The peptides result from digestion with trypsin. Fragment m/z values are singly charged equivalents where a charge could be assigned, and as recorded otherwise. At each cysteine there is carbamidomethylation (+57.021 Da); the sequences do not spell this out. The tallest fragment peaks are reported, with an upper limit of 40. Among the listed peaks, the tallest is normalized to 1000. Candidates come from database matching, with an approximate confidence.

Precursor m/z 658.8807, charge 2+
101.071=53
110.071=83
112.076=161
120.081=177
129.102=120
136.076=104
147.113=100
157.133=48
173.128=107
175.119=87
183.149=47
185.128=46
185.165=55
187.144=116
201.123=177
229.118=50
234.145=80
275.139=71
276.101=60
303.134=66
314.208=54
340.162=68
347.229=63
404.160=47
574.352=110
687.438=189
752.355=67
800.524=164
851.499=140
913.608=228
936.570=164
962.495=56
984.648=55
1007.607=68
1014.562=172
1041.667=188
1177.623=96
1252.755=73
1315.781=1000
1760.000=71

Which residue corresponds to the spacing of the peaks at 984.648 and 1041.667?
Here the gap is 57.019, a match for glycine (G) with its residue mass of 57.021.

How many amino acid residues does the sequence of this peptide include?
A total of 13 residues.

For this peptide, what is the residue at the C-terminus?
Lysine, symbol K.

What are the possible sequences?
AGM(ox)GALLLNILSK
Conf.: 99%

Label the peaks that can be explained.
147.113 is y1+ +K; 234.145 is y2+ +S; 347.229 is y3+ +L; 574.352 is y5+ +NI; 687.438 is y6+ +L; 800.524 is y7+ +L; 913.608 is y8+ +L; 984.648 is y9+ +A; 1041.667 is y10+ +G; 276.101 is b3+ +AGM(ox); 404.160 is b5+ +GA; 129.102 is y1-H2O+; 340.162 is b5-CH4SO+; 101.071 is a2+; 314.208 is internal ILS

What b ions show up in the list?
b3 and b5.

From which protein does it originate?
Dynamin-related protein 3B-like (LOC104240528, A0A1U7XVL8, Nicotiana sylvestris), residues 348 to 360 (other genes whose proteins hold it: 3).